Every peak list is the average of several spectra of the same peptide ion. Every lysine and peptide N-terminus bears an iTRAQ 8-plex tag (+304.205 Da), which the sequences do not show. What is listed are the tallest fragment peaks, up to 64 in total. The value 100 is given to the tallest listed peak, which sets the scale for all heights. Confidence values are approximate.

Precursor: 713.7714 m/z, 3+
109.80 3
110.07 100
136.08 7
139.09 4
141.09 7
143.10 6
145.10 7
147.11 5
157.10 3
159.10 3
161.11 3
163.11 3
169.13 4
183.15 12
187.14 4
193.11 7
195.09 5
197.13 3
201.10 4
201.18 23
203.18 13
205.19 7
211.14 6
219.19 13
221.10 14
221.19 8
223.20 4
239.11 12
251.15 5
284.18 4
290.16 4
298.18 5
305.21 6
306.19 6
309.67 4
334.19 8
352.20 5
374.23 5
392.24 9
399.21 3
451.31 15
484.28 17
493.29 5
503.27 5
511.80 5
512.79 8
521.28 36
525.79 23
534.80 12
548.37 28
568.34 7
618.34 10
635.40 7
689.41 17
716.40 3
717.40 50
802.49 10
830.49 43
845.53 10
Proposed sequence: SEPVIHTLLPLSPK
Confidence in the match: very high
Modified residues: only the fixed ones
Formula: C85[13C]14H167N23[15N]2O26
Theoretical neutral mass: 2138.2924 Da
Matched intensity: 71%
Cleavages seen: 11 of 13
Source protein: ATP synthase gamma chain 1, chloroplastic (ATPC1, Q01908)
Residues whose order the peaks leave open: P10-L11
Explained peaks:
451.31 → y1
548.37 → y2
635.40 → y3
845.53 → y5
392.24 → b1
521.28 → b2
618.34 → b3
717.40 → b4
830.49 → b5
484.28 → b6 2+
534.80 → b7 2+
503.27 → b2-H2O
525.79 → b7-H2O 2+
493.29 → a2
689.41 → a4
802.49 → a5
169.13 → internal-PV-CO
183.15 → internal-LP-CO
197.13 → internal-PV
211.14 → internal-LP
221.10 → internal-HT-H2O
239.11 → internal-HT
251.15 → internal-IH
298.18 → internal-PLS
334.19 → internal-IHT-H2O
352.20 → internal-IHT
110.07 → immonium H
305.21 → whole tag

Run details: In terms of species, the sample is from Arabidopsis thaliana. Spectra were acquired by HCD fragmentation.